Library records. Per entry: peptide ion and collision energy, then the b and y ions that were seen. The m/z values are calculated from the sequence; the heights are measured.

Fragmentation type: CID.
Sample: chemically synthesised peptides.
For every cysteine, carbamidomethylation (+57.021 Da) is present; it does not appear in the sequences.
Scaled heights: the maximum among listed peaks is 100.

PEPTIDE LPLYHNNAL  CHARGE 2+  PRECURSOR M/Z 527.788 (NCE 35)
(203.1390 6) (y2)
(211.1441 8) (b2)
(284.6455 9) (y5++)
(317.1819 2) (y3)
(324.2282 7) (b3)
(366.1772 1) (y6++)
(369.7003 8) (b6++)
(422.7192 5) (y7++)
(426.7218 19) (b7++)
(431.2249 3) (y4)
(462.2403 100) (b8++)
(471.2456 41) (y8++)
(487.2915 5) (b4)
(568.2838 4) (y5)
(624.3504 8) (b5)
(731.3471 7) (y6)
(738.3933 6) (b6)
(844.4312 11) (y7)
(852.4363 7) (b7)
(923.4734 8) (b8)
(941.4839 8) (y8)

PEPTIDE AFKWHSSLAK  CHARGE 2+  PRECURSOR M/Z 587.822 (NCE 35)
(218.1499 4) (y2)
(219.1128 4) (b2)
(253.1527 1) (y5++)
(321.6821 1) (y6++)
(331.2340 2) (y3)
(347.2078 6) (b3)
(414.7218 4) (y7++)
(418.2660 9) (y4)
(478.7693 56) (y8++)
(479.2507 18) (b8++)
(505.2980 30) (y5)
(514.7692 9) (b9++)
(533.2871 30) (b4)
(552.3035 20) (y9++)
(642.3569 54) (y6)
(670.3460 17) (b5)
(757.3780 5) (b6)
(828.4363 100) (y7)
(844.4100 2) (b7)
(956.5312 16) (y8)
(957.4941 16) (b8)
(1028.5312 22) (b9)

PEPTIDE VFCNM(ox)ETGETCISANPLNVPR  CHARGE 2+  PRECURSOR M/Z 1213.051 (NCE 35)
(371.2401 7) (y3)
(485.2831 9) (y4)
(540.8116 2) (y10++)
(598.3671 5) (y5)
(620.8270 2) (y11++)
(668.2531 4) (b5)
(671.3508 3) (y12++)
(695.4199 89) (y6)
(764.3828 3) (y14++)
(797.2957 4) (b6)
(809.4628 55) (y7)
(880.4999 24) (y8)
(898.3433 8) (b7)
(952.9457 2) (y17++)
(955.3648 5) (b8)
(967.5320 100) (y9)
(1009.9672 5) (y18++)
(1080.6160 23) (y10)
(1084.4073 20) (b9)
(1089.9824 16) (y19++)
(1163.5167 13) (y20++)
(1185.4551 17) (b10)
(1240.6467 29) (y11)
(1341.6943 39) (y12)
(1345.4857 5) (b11)
(1458.5698 32) (b12)
(1470.7369 17) (y13)
(1527.7584 30) (y14)
(1545.6018 8) (b13)
(1616.6389 19) (b14)
(1628.8060 14) (y15)
(1730.6819 38) (b15)
(1757.8486 4) (y16)
(1827.7346 2) (b16)
(1904.8840 2) (y17)
(1940.8187 11) (b17)

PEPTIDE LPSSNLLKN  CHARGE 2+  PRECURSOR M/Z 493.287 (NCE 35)
(211.1441 7) (b2)
(244.1656 1) (y4++)
(261.1557 8) (y2)
(298.1761 1) (b3)
(374.2398 5) (y3)
(388.2191 2) (y7++)
(427.2607 3) (b8++)
(436.7455 100) (y8++)
(487.3239 2) (y4)
(499.2511 1) (b5)
(601.3668 3) (y5)
(612.3351 6) (b6)
(688.3988 4) (y6)
(725.4192 15) (b7)
(775.4308 23) (y7)
(853.5142 15) (b8)
(872.4836 9) (y8)

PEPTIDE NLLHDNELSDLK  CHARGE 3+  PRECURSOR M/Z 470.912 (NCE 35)
(228.1343 9) (b2)
(260.1969 8) (y2)
(288.1736 2) (y5++)
(375.2238 1) (y3)
(418.6985 6) (b7++)
(462.2558 16) (y4)
(535.7593 3) (y9++)
(575.3399 11) (y5)
(576.2700 10) (b10++)
(592.3013 100) (y10++)
(593.3042 13) (b5)
(648.8433 5) (y11++)
(704.3825 1) (y6)
(836.3897 3) (b7)

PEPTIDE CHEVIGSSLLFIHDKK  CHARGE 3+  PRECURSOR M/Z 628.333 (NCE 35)
(195.6210 1) (y3++)
(214.0733 1) (b3++)
(264.1505 1) (y4++)
(275.2078 18) (y2)
(298.0968 16) (b2)
(320.6925 3) (y5++)
(390.2347 10) (y3)
(392.1763 3) (b7++)
(394.2267 6) (y6++)
(427.1394 10) (b3)
(435.6924 4) (b8++)
(450.7687 11) (y7++)
(492.2344 5) (b9++)
(507.3108 8) (y8++)
(526.2078 14) (b4)
(527.2936 27) (y4)
(550.8268 14) (y9++)
(594.3428 11) (y10++)
(622.3106 49) (b11++)
(622.8535 100) (y11++)
(639.2919 9) (b5)
(640.3777 15) (y5)
(679.3956 25) (y12++)
(696.3134 6) (b6)
(728.9297 19) (y13++)
(747.3821 8) (b13++)
(783.3454 10) (b7)
(787.4461 24) (y6)
(793.4510 68) (y14++)
(804.8956 76) (b14++)
(861.9805 9) (y15++)
(868.9431 14) (b15++)
(870.3774 13) (b8)
(900.5302 11) (y7)
(983.4615 6) (b9)
(1013.6143 6) (y8)
(1096.5455 5) (b10)
(1100.6462 3) (y9)
(1243.6140 1) (b11)

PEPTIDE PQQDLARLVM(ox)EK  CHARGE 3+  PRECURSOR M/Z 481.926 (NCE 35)
(147.1128 2) (y1)
(226.1186 17) (b2)
(276.1554 1) (y2)
(354.1772 5) (b3)
(396.2258 2) (y6++)
(405.2169 3) (b7++)
(423.1908 3) (y3)
(431.7444 5) (y7++)
(461.7589 5) (b8++)
(469.2041 25) (b4)
(488.2864 13) (y8++)
(511.2931 4) (b9++)
(522.2592 2) (y4)
(545.7999 10) (y9++)
(582.2882 2) (b5)
(584.8108 8) (b10++)
(609.8292 100) (y10++)
(635.3433 4) (y5)
(649.3321 8) (b11++)
(673.8585 48) (y11++)
(1021.5789 1) (b9)

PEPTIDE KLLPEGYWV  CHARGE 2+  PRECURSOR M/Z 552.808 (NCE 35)
(242.1863 4) (b2)
(304.1656 23) (y2)
(355.2704 79) (b3)
(452.3231 3) (b4)
(467.2289 5) (y3)
(494.2686 45) (b8++)
(524.2504 27) (y4)
(581.3657 6) (b5)
(638.3872 2) (b6)
(653.2930 1) (y5)
(750.3457 100) (y6)
(801.4505 39) (b7)
(863.4298 10) (y7)
(987.5298 31) (b8)

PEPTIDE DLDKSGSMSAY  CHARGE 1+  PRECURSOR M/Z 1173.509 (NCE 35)
(344.1452 1) (b3)
(471.1908 2) (y4)
(472.2402 11) (b4)
(558.2228 5) (y5)
(559.2722 24) (b5)
(615.2443 2) (y6)
(616.2937 15) (b6)
(702.2763 10) (y7)
(703.3257 21) (b7)
(830.3713 67) (y8)
(834.3662 43) (b8)
(921.3982 38) (b9)
(945.3982 28) (y9)
(992.4354 100) (b10)
(1058.4823 64) (y10)

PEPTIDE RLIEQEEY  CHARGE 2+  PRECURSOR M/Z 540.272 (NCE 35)
(182.0812 33) (y1)
(270.1924 2) (b2)
(311.1237 7) (y2)
(383.2765 21) (b3)
(385.2138 5) (b6++)
(440.1664 5) (y3)
(449.7351 46) (b7++)
(512.3191 18) (b4)
(568.2249 7) (y4)
(640.3777 18) (b5)
(697.2675 12) (y5)
(769.4203 28) (b6)
(898.4629 100) (b7)

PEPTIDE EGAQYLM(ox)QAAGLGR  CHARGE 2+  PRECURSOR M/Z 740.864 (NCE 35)
(232.1404 48) (y2)
(258.1085 1) (b3)
(345.2245 14) (y3)
(386.1670 5) (b4)
(402.2459 100) (y4)
(466.7527 1) (y9++)
(473.2831 74) (y5)
(544.3202 43) (y6)
(548.2844 3) (y10++)
(549.2303 13) (b5)
(612.3137 22) (y11++)
(647.8323 10) (y12++)
(662.3144 17) (b6)
(672.3787 53) (y7)
(676.3430 2) (y13++)
(809.3498 12) (b7)
(819.4141 86) (y8)
(932.4982 74) (y9)
(937.4084 9) (b8)
(1008.4455 23) (b9)
(1079.4827 34) (b10)
(1095.5615 58) (y10)
(1136.5040 6) (b11)
(1223.6201 3) (y11)
(1249.5881 48) (b12)
(1306.6096 7) (b13)